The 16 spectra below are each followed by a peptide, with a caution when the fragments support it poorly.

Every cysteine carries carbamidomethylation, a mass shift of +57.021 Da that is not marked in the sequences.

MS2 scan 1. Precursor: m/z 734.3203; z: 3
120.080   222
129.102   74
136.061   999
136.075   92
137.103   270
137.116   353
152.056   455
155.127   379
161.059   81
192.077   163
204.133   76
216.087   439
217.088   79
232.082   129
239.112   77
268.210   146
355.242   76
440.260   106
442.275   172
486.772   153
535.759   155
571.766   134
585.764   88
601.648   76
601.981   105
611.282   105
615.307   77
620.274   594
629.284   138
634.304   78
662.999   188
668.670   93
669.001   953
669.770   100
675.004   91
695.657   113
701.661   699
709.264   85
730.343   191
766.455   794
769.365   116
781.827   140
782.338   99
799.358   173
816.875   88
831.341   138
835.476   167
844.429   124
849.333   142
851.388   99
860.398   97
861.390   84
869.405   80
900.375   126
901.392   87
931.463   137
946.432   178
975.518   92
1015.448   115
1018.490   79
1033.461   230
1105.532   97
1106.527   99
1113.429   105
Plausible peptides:
1) SDVFR[+10.0083]DS[+79.9663]FSHS[+79.9663]PGAVSSLK[+8.0142]: 85%
2) S[+79.9663]DVFR[+10.0083]DSFSHS[+79.9663]PGAVSSLK[+8.0142]: 10%
Intensity explained: 35%
Cleavages seen: 8 of 18
Assigned peaks, assuming the first: 155.127 y1; 268.210 y2; 355.242 y3; 442.275 y4; 766.455 y8; 535.759 y10++; 615.307 b5; 730.343 b6; 137.116 y1-H2O; 835.476 y9-H3PO4; 486.772 y10-H3PO4++; 799.358 b7-H3PO4; 946.432 b8-H3PO4; 1033.461 b9-H3PO4; 1113.429 b9-H2O; 585.764 b10-H3PO4++; 701.661 precursor-H3PO4+++; 120.080 immonium F

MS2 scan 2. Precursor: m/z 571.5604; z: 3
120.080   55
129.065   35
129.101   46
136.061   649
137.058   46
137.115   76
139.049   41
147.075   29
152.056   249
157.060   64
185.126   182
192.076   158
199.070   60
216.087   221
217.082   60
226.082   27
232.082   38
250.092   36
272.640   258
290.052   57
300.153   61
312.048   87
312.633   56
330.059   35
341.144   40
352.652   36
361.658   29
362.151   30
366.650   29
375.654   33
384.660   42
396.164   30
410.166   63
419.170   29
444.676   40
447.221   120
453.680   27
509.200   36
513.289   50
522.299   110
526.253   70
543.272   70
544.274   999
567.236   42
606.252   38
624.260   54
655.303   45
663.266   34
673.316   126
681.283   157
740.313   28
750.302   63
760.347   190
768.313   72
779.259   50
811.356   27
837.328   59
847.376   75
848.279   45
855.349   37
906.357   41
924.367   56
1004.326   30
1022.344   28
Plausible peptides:
1) ER[+10.0083]SDS[+79.9663]GGSSSEPFDR[+10.0083]: 50%
2) ER[+10.0083]S[+79.9663]DSGGSSSEPFDR[+10.0083]: 45%
Assigned peaks, assuming the first: 185.126 y1; 300.153 y2; 447.221 y3; 544.274 y4; 272.640 y4++; 673.316 y5; 760.347 y6; 847.376 y7; 779.259 b7; 655.303 y5-H2O; 567.236 b5-H3PO4; 624.260 b6-H3PO4; 312.633 b6-H3PO4++; 681.283 b7-H3PO4; 341.144 b7-H3PO4++; 768.313 b8-H3PO4; 848.279 b8-H2O; 384.660 b8-H3PO4++; 855.349 b9-H3PO4; 1022.344 b10-H2O; 199.070 internal SE-H2O; 217.082 internal SE; 120.080 immonium F

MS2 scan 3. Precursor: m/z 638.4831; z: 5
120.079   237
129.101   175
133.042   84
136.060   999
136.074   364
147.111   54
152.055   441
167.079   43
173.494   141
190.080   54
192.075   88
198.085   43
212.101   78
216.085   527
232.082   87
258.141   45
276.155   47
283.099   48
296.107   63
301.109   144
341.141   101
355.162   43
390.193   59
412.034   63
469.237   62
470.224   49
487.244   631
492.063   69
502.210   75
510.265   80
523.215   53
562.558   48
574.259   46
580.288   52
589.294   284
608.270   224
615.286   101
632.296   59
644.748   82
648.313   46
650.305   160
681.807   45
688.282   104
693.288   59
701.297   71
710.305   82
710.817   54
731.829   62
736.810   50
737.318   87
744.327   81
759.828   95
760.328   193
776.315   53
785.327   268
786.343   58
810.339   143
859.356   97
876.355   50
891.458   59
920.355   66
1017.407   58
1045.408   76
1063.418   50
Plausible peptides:
1) KEEDLEDKNNFGAEPPHQNGECYPNEK: 99%
Intensity explained: 50%
Cleavages seen: 17 of 26
Assigned peaks: 147.111 y1; 276.155 y2; 390.193 y3; 487.244 y4; 650.305 y5; 810.339 y6; 688.282 y11++; 736.810 y12++; 785.327 y13++; 258.141 b2; 502.210 b4; 615.286 b5; 744.327 b6; 859.356 b7; 608.270 b10++; 681.807 b11++; 710.305 b12++; 129.101 y1-H2O; 469.237 y4-H2O; 470.224 y4-NH3; 632.296 y5-H2O; 776.315 y13-H2O++; 876.355 y15-H2O++; 701.297 b12-H2O++; 737.318 b13-NH3++; 212.101 internal PN; 283.099 internal NGE-H2O; 301.109 internal NGE; 341.141 internal PNE; 355.162 internal GAEP; 574.259 internal PPHQN; 120.079 immonium F; 133.042 immonium C(cam); 136.074 immonium Y; 710.817 b12++ iso1

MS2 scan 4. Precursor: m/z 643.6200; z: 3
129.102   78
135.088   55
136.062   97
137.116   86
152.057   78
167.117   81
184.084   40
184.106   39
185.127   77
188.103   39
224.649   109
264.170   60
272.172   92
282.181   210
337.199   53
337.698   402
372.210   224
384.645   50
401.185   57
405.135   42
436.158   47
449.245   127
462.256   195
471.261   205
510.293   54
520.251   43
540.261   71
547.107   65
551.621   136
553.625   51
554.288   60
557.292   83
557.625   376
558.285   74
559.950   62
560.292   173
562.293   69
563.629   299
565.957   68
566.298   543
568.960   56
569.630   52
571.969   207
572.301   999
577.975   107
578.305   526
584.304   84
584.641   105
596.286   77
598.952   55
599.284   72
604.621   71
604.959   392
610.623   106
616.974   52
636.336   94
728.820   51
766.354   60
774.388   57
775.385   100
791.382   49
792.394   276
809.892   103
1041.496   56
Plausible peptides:
1) R[+10.0083]PAEATSS[+79.9663]PTS[+79.9663]PER[+10.0083]PR[+10.0083]: 85%
2) R[+10.0083]PAEATS[+79.9663]SPTS[+79.9663]PER[+10.0083]PR[+10.0083]: 10%
Intensity explained: 21%
Cleavages seen: 7 of 15
Assigned peaks, assuming the first: 185.127 y1; 282.181 y2; 224.649 y3++; 337.698 y5++; 520.251 y8++; 264.170 b2; 636.336 b6; 167.117 y1-H2O; 372.210 y6-H3PO4++; 471.261 y8-H3PO4++; 792.394 b8-H3PO4

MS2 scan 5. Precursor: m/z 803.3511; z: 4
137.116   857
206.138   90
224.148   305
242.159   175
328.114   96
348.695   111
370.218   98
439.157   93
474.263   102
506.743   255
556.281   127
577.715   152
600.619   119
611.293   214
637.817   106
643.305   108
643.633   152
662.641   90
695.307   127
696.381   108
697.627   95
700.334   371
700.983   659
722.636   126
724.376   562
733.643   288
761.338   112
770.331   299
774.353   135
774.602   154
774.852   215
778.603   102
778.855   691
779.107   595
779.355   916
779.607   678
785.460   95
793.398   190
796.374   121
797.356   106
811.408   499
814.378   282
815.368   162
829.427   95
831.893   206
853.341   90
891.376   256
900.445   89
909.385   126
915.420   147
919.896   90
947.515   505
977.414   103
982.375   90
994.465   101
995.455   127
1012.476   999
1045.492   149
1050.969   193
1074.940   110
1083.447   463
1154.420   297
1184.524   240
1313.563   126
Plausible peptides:
1) FR[+10.0083]NNS[+79.9663]LSK[+8.0142]PDDSTEAHEGDPTNGSGEQSK[+8.0142]: 98%
Intensity explained: 78%
Cleavages seen: 16 of 28
Assigned peaks: 242.159 y2; 370.218 y3; 556.281 y5; 643.305 y6; 700.334 y7; 814.378 y8; 915.420 y9; 1012.476 y10; 506.743 y10++; 1184.524 y12; 1313.563 y13; 761.338 y15++; 919.896 y18++; 977.414 y19++; 1083.447 y21++; 722.636 y21+++; 909.385 b7; 1045.492 b8; 695.307 b18+++; 733.643 b19+++; 137.116 y1-H2O; 224.148 y2-H2O; 796.374 y8-H2O; 797.356 y8-NH3; 994.465 y10-H2O; 995.455 y10-NH3; 1074.940 y21-NH3++; 611.293 b5-H3PO4; 724.376 b6-H3PO4; 811.408 b7-H3PO4; 891.376 b7-H2O; 947.515 b8-H3PO4; 474.263 b8-H3PO4++; 637.817 b11-H3PO4++; 831.893 b15-H3PO4++; 1050.969 b19-H3PO4++; 778.855 precursor-H3PO4++++; 328.114 internal PDD; 439.157 internal HEGD; 779.107 precursor-H3PO4++++ iso1; 779.355 precursor-H3PO4++++ iso2; 779.607 precursor-H3PO4++++ iso3; 815.368 y8 iso1

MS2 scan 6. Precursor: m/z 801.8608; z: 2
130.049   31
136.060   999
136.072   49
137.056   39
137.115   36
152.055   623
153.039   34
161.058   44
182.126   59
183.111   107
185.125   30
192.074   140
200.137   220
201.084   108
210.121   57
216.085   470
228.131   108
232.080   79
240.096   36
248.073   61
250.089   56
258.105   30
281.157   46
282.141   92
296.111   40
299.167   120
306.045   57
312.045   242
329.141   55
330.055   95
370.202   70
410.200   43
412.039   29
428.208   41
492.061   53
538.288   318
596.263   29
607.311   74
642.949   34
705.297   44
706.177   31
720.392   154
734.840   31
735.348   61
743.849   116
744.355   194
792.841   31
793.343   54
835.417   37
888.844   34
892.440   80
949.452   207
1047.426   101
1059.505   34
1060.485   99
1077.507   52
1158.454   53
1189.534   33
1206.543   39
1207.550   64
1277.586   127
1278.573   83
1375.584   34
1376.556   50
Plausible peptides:
1) QVAEQGGDLS[+79.9663]PAANR[+10.0083]: 99%
Intensity explained: 36%
Cleavages seen: 8 of 14
Assigned peaks: 185.125 y1; 370.202 y3; 538.288 y5; 705.297 y6; 1047.426 y10; 1375.584 y13; 228.131 b2; 299.167 b3; 428.208 b4; 607.311 y6-H3PO4; 720.392 y7-H3PO4; 835.417 y8-H3PO4; 892.440 y9-H3PO4; 949.452 y10-H3PO4; 1077.507 y11-H3PO4; 1158.454 y11-NH3; 1277.586 y13-H3PO4; 210.121 b2-H2O; 281.157 b3-H2O; 282.141 b3-NH3; 410.200 b4-H2O; 596.263 b6-NH3; 1206.543 b13-H3PO4; 200.137 a2; 792.841 precursor-H2O++; 793.343 precursor-NH3++; 329.141 internal AEQ; 1278.573 y13-H3PO4 iso1

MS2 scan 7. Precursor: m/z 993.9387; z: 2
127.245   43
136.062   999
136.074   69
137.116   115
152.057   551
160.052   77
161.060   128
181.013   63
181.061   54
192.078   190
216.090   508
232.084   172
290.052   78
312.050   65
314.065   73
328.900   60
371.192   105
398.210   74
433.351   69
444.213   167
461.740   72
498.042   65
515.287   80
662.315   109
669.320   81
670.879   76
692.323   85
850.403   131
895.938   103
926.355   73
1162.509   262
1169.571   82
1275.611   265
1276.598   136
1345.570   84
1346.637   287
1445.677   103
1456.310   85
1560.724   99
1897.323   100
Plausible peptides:
1) SQIDVALS[+79.9663]QDSTYQGER[+10.0083]: 98%
Intensity explained: 37%
Cleavages seen: 5 of 16
Assigned peaks: 371.192 y3; 662.315 y5; 850.403 y7; 216.090 b2; 444.213 b4; 1162.509 y10-H3PO4; 1275.611 y11-H3PO4; 1346.637 y12-H3PO4; 1445.677 y13-H3PO4; 1560.724 y14-H3PO4; 136.074 immonium Y; 1276.598 y11-H3PO4 iso1

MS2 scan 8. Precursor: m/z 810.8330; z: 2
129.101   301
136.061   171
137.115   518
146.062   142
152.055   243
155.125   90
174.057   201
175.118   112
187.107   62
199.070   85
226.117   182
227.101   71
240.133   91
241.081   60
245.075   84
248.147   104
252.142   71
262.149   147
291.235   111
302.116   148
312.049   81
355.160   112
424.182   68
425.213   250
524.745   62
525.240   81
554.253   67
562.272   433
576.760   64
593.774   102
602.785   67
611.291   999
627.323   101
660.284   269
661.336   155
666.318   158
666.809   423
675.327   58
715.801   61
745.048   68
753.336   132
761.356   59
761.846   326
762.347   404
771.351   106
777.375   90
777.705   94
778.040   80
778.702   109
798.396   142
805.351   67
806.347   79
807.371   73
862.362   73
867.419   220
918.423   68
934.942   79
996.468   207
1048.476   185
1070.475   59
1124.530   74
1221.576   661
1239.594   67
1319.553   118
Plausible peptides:
1) [+42.0106]-MQPQES[+79.9663]HVHYSR: 99%
Intensity explained: 54%
Cleavages seen: 8 of 11
Assigned peaks: 175.118 y1; 262.149 y2; 425.213 y3; 562.272 y4; 661.336 y5; 798.396 y6; 1319.553 y10; 660.284 y10++; 174.057 b1; 302.116 b2; 867.419 y7-H3PO4; 996.468 y8-H3PO4; 1124.530 y9-H3PO4; 1221.576 y10-H3PO4; 611.291 y10-H3PO4++; 675.327 y11-H3PO4++; 715.801 y11-NH3++; 862.362 b7-H3PO4; 146.062 a1; 761.846 precursor-H3PO4++; 226.117 internal QP; 355.160 internal PQE; 762.347 precursor-H3PO4++ iso1

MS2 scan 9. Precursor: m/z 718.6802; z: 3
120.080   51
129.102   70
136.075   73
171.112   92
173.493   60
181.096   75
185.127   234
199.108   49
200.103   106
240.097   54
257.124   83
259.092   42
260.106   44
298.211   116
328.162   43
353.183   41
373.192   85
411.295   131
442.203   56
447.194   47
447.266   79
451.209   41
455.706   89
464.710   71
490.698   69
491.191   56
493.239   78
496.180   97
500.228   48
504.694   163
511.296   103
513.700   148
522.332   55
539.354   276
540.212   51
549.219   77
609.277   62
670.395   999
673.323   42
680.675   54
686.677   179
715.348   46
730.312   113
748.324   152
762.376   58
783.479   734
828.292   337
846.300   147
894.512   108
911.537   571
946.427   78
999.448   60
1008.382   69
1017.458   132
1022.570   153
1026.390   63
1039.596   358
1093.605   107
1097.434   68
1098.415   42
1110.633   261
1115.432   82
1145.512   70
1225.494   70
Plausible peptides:
1) EGS[+79.9663]PR[+10.0083]DNPTAQQIMQLLR[+10.0083]: 99%
Intensity explained: 75%
Cleavages seen: 10 of 17
Assigned peaks: 185.127 y1; 298.211 y2; 411.295 y3; 539.354 y4; 670.395 y5; 783.479 y6; 911.537 y7; 1039.596 y8; 1110.633 y9; 846.300 b7; 1115.432 b10; 522.332 y4-NH3; 894.512 y7-NH3; 1022.570 y8-NH3; 1093.605 y9-NH3; 748.324 b7-H3PO4; 828.292 b7-H2O; 946.427 b9-H3PO4; 1026.390 b9-H2O; 513.700 b9-H2O++; 1017.458 b10-H3PO4; 1097.434 b10-H2O; 1098.415 b10-NH3; 549.219 b10-H2O++; 1145.512 b11-H3PO4; 1225.494 b11-H2O; 171.112 internal PT-CO; 181.096 internal PT-H2O; 199.108 internal PT; 200.103 internal AQ; 257.124 internal QQ; 260.106 internal MQ; 328.162 internal AQQ; 373.192 internal QIM; 493.239 internal PR[+10.0083]DN

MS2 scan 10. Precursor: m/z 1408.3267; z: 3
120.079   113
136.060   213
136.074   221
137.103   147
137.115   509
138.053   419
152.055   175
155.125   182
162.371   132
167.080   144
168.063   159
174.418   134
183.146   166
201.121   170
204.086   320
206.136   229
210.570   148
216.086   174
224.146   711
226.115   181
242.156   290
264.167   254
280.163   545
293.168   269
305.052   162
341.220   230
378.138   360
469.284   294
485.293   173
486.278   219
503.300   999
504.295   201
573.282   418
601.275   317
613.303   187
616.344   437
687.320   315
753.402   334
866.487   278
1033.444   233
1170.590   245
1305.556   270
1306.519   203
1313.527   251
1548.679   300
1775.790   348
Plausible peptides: no confident match

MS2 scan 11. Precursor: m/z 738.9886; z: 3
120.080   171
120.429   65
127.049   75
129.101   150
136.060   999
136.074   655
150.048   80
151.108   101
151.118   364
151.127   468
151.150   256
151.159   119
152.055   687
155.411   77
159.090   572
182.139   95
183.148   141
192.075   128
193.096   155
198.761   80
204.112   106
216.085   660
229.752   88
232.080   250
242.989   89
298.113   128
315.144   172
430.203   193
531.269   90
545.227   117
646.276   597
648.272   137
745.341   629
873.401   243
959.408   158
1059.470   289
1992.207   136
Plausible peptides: unassigned

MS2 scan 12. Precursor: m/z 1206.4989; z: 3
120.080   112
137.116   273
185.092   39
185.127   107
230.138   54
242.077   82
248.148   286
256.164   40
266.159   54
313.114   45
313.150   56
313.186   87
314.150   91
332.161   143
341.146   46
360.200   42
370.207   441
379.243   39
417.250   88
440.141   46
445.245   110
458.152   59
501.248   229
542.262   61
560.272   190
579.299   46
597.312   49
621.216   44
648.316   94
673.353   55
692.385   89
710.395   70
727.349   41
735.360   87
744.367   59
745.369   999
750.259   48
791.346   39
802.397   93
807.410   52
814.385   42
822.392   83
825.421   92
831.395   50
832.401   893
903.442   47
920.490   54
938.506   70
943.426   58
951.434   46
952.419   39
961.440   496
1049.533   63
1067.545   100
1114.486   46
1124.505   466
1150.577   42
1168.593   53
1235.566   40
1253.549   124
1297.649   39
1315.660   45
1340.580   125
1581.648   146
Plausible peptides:
1) EK[+8.0142]PSFIDLETFNAGS[+79.9663]DVGS[+79.9663]DSEYESPFMGGAR[+10.0083]: 98%
Intensity explained: 79%
Cleavages seen: 20 of 31
Assigned peaks: 185.127 y1; 256.164 y2; 313.186 y3; 370.207 y4; 501.248 y5; 648.316 y6; 745.369 y7; 832.401 y8; 961.440 y9; 1124.505 y10; 1253.549 y11; 1340.580 y12; 266.159 b2; 597.312 b5; 710.395 b6; 825.421 b7; 938.506 b8; 1067.545 b9; 1168.593 b10; 1315.660 b11; 814.385 y8-H2O; 943.426 y9-H2O; 1581.648 y15-H3PO4; 248.148 b2-H2O; 579.299 b5-H2O; 692.385 b6-H2O; 807.410 b7-H2O; 920.490 b8-H2O; 1049.533 b9-H2O; 1150.577 b10-H2O; 1297.649 b11-H2O; 185.092 internal PS; 314.150 internal PSF-H2O; 332.161 internal PSF; 445.245 internal PSFI; 560.272 internal PSFID; 673.353 internal PSFIDL; 120.080 immonium F

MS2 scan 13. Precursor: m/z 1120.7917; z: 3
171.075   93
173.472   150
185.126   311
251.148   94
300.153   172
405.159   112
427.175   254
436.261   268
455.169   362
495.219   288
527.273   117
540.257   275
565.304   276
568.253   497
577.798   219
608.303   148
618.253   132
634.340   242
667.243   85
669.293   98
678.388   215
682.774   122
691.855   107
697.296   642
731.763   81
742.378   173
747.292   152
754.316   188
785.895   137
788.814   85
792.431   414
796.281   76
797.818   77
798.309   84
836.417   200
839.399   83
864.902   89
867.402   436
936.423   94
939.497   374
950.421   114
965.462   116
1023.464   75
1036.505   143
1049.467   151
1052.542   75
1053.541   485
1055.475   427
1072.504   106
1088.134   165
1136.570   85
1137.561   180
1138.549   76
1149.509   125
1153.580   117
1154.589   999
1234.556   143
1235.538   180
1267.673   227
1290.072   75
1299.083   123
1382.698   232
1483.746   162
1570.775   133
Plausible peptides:
1) MADHLEGLS[+79.9663]S[+79.9663]DDEETSTDITNFNLEK[+8.0142]DR[+10.0083]: 99%
Intensity explained: 78%
Cleavages seen: 20 of 27
Assigned peaks: 185.126 y1; 300.153 y2; 436.261 y3; 565.304 y4; 678.388 y5; 792.431 y6; 939.497 y7; 1053.541 y8; 527.273 y8++; 1154.589 y9; 577.798 y9++; 1267.673 y10; 634.340 y10++; 1382.698 y11; 691.855 y11++; 1483.746 y12; 742.378 y12++; 1570.775 y13; 785.895 y13++; 836.417 y14++; 965.462 y16++; 455.169 b4; 568.253 b5; 697.296 b6; 754.316 b7; 867.402 b8; 1036.505 y8-NH3; 1136.570 y9-H2O; 1137.561 y9-NH3; 936.423 b9-H3PO4; 667.243 b12-H3PO4++; 731.763 b13-H3PO4++; 796.281 b14-H3PO4++; 427.175 a4; 540.257 a5; 669.293 a6; 839.399 a8; 1088.134 precursor-H3PO4+++; 251.148 internal HL; 405.159 internal TSTD; 495.219 internal DHLE; 1138.549 y9-NH3 iso1

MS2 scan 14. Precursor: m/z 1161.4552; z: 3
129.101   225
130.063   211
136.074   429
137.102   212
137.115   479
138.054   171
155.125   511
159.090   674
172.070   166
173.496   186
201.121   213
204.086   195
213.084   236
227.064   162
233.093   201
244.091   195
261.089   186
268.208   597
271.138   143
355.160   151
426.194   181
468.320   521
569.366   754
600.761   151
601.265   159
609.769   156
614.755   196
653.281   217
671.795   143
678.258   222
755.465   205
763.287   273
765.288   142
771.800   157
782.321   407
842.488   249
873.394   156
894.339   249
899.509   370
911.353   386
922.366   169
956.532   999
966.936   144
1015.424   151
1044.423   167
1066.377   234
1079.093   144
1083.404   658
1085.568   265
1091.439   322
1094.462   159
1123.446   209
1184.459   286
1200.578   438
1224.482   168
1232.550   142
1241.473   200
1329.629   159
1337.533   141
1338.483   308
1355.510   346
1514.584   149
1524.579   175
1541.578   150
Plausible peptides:
1) QDR[+10.0083]ENEEGDTGNWYS[+79.9663]S[+79.9663]DEDEGGSSVTSILK[+8.0142]: 95%
Intensity explained: 69%
Cleavages seen: 20 of 29
Assigned peaks: 155.125 y1; 268.208 y2; 468.320 y4; 569.366 y5; 755.465 y7; 842.488 y8; 899.509 y9; 956.532 y10; 1085.568 y11; 1200.578 y12; 1329.629 y13; 244.091 b2; 653.281 b5; 782.321 b6; 911.353 b7; 1083.404 b9; 1184.459 b10; 1241.473 b11; 1355.510 b12; 678.258 b12++; 1541.578 b13; 137.115 y1-H2O; 922.366 y17-H3PO4++; 1015.424 y18-H3PO4++; 227.064 b2-NH3; 765.288 b6-NH3; 894.339 b7-NH3; 1066.377 b9-NH3; 1337.533 b12-H2O; 1338.483 b12-NH3; 1524.579 b13-NH3; 172.070 internal GN; 201.121 internal VT; 136.074 immonium Y; 159.090 immonium W

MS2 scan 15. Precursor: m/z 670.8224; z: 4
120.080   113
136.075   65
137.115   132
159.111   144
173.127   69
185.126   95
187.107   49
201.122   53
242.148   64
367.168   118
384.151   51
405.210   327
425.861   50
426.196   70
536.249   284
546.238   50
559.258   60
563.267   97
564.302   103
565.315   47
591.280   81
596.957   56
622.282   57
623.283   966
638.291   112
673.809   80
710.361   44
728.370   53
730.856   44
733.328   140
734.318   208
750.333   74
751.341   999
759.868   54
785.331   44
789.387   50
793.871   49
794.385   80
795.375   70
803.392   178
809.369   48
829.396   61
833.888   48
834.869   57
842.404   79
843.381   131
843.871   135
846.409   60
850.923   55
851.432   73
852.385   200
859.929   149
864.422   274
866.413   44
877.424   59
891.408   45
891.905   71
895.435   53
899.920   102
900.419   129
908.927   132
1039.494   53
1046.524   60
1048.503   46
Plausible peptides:
1) K[+8.0142]ENNS[+79.9663]PEHLK[+8.0142]DEVSIIQSMGYR[+10.0083]: 98%
Intensity explained: 71%
Cleavages seen: 7 of 21
Assigned peaks: 185.126 y1; 405.210 y3; 536.249 y4; 623.283 y5; 751.341 y6; 864.422 y7; 852.385 b14++; 908.927 b15++; 733.328 y6-H2O; 734.318 y6-NH3; 367.168 y6-H2O++; 846.409 y7-H2O; 1046.524 y9-H2O; 563.267 b5-H3PO4; 1039.494 b9-H3PO4; 750.333 b12-H2O++; 759.868 b13-H3PO4++; 803.392 b14-H3PO4++; 843.381 b14-H2O++; 843.871 b14-NH3++; 859.929 b15-H3PO4++; 899.920 b15-H2O++; 900.419 b15-NH3++; 159.111 internal VS-CO; 173.127 internal SI-CO; 187.107 internal VS; 201.122 internal SI; 242.148 internal IQ; 728.370 internal PEHLK[+8.0142]D; 136.075 immonium Y

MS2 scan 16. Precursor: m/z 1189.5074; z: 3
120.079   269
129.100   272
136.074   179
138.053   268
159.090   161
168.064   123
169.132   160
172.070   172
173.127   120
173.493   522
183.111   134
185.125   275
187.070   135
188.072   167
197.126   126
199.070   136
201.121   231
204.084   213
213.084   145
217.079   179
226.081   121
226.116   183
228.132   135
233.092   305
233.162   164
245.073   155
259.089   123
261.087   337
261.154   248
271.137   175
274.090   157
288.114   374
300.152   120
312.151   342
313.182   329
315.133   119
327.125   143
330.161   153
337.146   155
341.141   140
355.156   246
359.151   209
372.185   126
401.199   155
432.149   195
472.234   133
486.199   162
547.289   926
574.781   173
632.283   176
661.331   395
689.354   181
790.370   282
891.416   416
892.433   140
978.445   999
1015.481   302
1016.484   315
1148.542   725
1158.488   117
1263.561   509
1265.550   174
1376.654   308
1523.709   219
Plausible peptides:
1) LSEAACEDEDSAS[+79.9663]EGLGELFLDGLSTENPHGAR[+10.0083]: 50%
2) LSEAACEDEDS[+79.9663]ASEGLGELFLDGLSTENPHGAR[+10.0083]: 45%
Assigned peaks, assuming the first: 185.125 y1; 313.182 y3; 547.289 y5; 661.331 y6; 790.370 y7; 891.416 y8; 978.445 y9; 1148.542 y11; 574.781 y11++; 1263.561 y12; 1376.654 y13; 1523.709 y14; 201.121 b2; 330.161 b3; 401.199 b4; 472.234 b5; 183.111 b2-H2O; 312.151 b3-H2O; 173.127 a2; 187.070 internal EG; 199.070 internal SE-H2O; 217.079 internal SE; 228.132 internal GLG; 233.162 internal LF-CO; 245.073 internal ED; 261.154 internal LF; 288.114 internal SEA; 300.152 internal EGL; 341.141 internal ENP; 359.151 internal SEAA; 432.149 internal EAAC; 120.079 immonium F; 892.433 y8 iso1

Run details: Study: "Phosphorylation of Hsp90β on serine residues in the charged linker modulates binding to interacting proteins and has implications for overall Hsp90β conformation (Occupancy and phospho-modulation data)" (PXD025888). Species: Homo sapiens. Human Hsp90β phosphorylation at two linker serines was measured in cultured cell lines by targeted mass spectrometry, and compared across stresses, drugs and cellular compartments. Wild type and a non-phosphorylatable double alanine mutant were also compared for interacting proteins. Measured on Orbitrap Fusion.